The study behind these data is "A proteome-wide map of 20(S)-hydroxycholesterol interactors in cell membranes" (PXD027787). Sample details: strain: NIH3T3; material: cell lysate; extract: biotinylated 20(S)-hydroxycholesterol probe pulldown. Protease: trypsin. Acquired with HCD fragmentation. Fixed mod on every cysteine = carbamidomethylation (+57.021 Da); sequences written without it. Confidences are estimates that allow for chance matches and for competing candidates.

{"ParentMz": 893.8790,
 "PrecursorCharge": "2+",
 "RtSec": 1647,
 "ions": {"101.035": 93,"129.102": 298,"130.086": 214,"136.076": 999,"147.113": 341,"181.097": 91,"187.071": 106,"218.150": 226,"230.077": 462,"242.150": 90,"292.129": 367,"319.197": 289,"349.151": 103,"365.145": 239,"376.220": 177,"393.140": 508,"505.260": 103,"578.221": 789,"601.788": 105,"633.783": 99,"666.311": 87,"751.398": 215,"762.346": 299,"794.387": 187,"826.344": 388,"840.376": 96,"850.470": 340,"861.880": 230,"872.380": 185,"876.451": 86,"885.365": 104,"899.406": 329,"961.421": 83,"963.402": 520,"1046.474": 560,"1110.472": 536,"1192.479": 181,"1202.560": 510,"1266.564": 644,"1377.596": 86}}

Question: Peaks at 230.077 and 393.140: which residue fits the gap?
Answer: A difference of 163.063 is observed; it matches tyrosine (Y), residue mass 163.063.

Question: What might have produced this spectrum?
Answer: [Carbamyl]-GEYQGVFHCAM[Oxidation]ETAK, probability 85%

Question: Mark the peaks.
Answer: 147.11 y1, 218.15 y2, 319.20 y3, 666.31 y6, 826.34 y7, 963.40 y8, 1110.47 y9, 1266.56 y11, 633.78 y11^2, 101.04 b1, 230.08 b2, 393.14 b3, 578.22 b5, 961.42 b8, 1192.48 b10, 129.10 y1-H2O, 130.09 y1-NH3, 762.35 y7-CH4SO, 899.41 y8-CH4SO, 1046.47 y9-CH4SO, 1202.56 y11-CH4SO, 601.79 y11-CH4SO^2, 1377.60 y12-NH3, 365.15 a3, 861.88 prec-CH4SO^2, 885.37 prec-NH3^2, 292.13 int(YQ), 349.15 int(YQG), 136.08 imm Y

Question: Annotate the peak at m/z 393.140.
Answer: m/z 393.140, ion b3, the first 3 residues (GEY), charge 1+.

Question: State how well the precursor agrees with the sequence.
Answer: -0.9 ppm, based on a calculated m/z of 893.8798.

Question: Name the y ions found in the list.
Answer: y1, y2, y3, y6, y7, y8, y9 and y11.